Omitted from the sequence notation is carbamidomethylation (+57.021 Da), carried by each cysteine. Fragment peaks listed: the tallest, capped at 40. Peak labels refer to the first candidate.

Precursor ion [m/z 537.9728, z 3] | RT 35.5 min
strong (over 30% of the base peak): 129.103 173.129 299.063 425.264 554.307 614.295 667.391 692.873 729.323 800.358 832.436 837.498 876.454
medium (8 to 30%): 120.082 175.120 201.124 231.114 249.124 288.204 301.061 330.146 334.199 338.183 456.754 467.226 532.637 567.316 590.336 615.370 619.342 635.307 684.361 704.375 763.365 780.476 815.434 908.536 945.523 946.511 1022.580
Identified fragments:
y1 +R 175.120
y2 +L 288.204
y3 +H 425.264
y4 +E 554.307
y5 +L 667.391
y5++ 334.199
y6 +L 780.476
y7 +G 837.498
y8 +A 908.536
y9 +N 1022.580
y11++ +SQ 619.342
y12++ +F 692.873
b5 590.336
b6 +N 704.375
b8 +AG 832.436
b9 +L 945.523
y12-NH3++ 684.361
imm. F 120.082
Best hit: KVFSQNAGLLEHLR, very high, 99%
PTMs: none
Bond coverage: 11 of 13
From protein: Zinc finger and SCAN domain-containing protein 26 (ZSCAN26, Q16670)
Protein positions: 317-330
Species: Homo sapiens
Measured neutral mass: 1610.897 Da
Stretches of unproven order: K1-V2, S4-Q5

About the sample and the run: The sample was prepared from Homo sapiens. Precursors were fragmented using HCD.